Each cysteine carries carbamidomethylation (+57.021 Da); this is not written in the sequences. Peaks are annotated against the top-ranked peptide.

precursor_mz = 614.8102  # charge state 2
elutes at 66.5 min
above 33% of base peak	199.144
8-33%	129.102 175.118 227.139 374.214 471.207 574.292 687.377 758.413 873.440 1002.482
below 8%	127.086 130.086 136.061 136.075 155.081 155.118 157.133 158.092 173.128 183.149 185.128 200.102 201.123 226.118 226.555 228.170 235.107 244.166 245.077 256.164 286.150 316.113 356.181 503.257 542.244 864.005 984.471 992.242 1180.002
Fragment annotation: 157.13 (internal-AL-CO), 158.09 (y1-NH3), 175.12 (y1), 185.13 (internal-AL), 199.14 (a2), 200.10 (internal-AQ), 227.14 (b2), 245.08 (internal-ED), 256.16 (internal-ALA), 286.15 (y2-NH3), 316.11 (internal-EDA), 356.18 (b3), 374.21 (y3), 471.21 (b4), 503.26 (y4), 542.24 (b5), 574.29 (y5), 687.38 (y6), 758.41 (y7), 873.44 (y8), 984.47 (y9-H2O), 1002.48 (y9)
Suggested sequence: [Delta:H(2)C(2)]-SLEDALAEAQR
Probability correct: 80%
Next best: nothing close

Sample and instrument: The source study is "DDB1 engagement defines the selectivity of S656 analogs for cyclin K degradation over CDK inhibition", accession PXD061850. Biological source: Homo sapiens. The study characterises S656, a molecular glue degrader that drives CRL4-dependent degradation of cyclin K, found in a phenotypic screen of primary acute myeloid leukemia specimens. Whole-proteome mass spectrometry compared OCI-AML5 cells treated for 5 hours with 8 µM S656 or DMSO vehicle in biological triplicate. Experimental condition: strain: OCI-AML5; material: cells. Proteolysis was carried out with trypsin. Fragmentation by HCD; spectra measured on Q Exactive HF.